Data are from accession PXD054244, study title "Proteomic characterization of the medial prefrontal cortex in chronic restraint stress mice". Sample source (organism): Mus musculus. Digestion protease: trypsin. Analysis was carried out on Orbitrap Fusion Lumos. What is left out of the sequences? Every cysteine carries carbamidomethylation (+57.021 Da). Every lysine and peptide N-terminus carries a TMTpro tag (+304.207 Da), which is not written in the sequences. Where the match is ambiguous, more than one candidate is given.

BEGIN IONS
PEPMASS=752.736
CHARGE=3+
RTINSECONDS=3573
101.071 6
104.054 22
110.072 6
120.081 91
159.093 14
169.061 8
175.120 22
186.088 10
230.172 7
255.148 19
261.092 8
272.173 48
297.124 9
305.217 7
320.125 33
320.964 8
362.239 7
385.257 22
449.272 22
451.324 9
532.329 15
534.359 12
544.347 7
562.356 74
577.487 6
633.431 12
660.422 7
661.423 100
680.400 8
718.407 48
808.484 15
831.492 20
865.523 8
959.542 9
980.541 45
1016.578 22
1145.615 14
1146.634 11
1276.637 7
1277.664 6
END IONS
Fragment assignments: y1 (175.12), y2 (272.17), y3 (385.26), y4 (532.33), y5 (718.41), y6 (831.49), y7 (959.54), y8 (1016.58), y9 (1145.62), b1 (362.24), b2 (449.27), b3 (562.36), b4 (661.42), b5 (808.48), b6 (865.52), b7 (980.54), y2-NH3 (255.15), b3-H2O (544.35), a3 (534.36), a4 (633.43), int(GQ) (186.09), int(ME) (261.09), int(FGD) (320.13), immonium Q (101.07), immonium M (104.05), immonium F (120.08), immonium W (159.09), whole tag (305.22)
Putative IDs:
- GSLVFGDMEGQIWFLPR 99%
Modifications: only the fixed ones | Elemental formula: C99[13C]7H159N23[15N]2O27S | Backbone bonds with an ion: 16 of 16 | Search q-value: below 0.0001 | Observed mass: 2255.186 Da